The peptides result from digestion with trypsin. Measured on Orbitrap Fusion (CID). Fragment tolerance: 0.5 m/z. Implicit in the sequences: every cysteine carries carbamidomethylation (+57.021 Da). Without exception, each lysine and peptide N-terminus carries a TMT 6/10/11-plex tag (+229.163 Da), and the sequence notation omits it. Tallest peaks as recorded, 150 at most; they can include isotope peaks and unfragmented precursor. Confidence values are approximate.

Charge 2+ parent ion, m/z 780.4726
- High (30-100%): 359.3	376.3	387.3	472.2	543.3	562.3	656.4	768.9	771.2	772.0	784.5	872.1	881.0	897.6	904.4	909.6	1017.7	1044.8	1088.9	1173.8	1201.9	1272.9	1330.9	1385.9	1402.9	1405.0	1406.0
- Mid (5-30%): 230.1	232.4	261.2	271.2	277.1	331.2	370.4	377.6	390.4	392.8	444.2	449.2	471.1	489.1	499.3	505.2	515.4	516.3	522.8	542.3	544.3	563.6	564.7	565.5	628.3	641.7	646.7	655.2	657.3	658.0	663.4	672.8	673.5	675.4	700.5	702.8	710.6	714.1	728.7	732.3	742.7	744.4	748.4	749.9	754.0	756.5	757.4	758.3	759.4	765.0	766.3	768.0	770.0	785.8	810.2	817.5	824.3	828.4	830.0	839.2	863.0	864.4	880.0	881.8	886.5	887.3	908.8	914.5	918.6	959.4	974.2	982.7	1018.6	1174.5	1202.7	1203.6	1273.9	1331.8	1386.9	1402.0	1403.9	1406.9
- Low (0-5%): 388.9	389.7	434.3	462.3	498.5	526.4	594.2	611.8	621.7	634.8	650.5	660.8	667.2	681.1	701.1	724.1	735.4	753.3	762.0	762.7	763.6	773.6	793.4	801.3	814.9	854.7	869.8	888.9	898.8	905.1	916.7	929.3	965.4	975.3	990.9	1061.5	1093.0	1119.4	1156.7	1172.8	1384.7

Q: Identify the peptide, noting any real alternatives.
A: ELALQIFEVLR
How sure: 99%

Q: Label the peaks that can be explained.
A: y3+ +VLR (387.3), y5+ +FE (663.4), y7+ +QI (904.4), y8+ +L (1017.7), y9+ +A (1088.9), y10+ +L (1201.9), b1+ +E (359.3), b2+ +L (472.2), b3+ +A (543.3), b4+ +L (656.4), b5+ +Q (784.5), b6+ +I (897.6), b7+ +F (1044.8), b8+ +E (1173.8), b9+ +V (1272.9), b10+ +L (1385.9), y2-NH3+ (271.2), y3-NH3+ (370.4), y4-NH3+ (499.3), y7-H2O+ (886.5), b8-NH3+ (1156.7), a1+ (331.2), a2+ (444.2), a3+ (515.4), precursor-H2O++ (771.2), b3+ isotope (544.3), b4+ isotope (657.3), y8+ isotope (1018.6), y10+ isotope (1202.7), b9+ isotope (1273.9), b10+ isotope (1386.9)

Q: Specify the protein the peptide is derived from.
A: ATP-dependent RNA helicase (PAPYR_10712, A0ABQ8U5D4), residues 89 to 99.

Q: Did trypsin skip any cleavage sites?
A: No site was missed.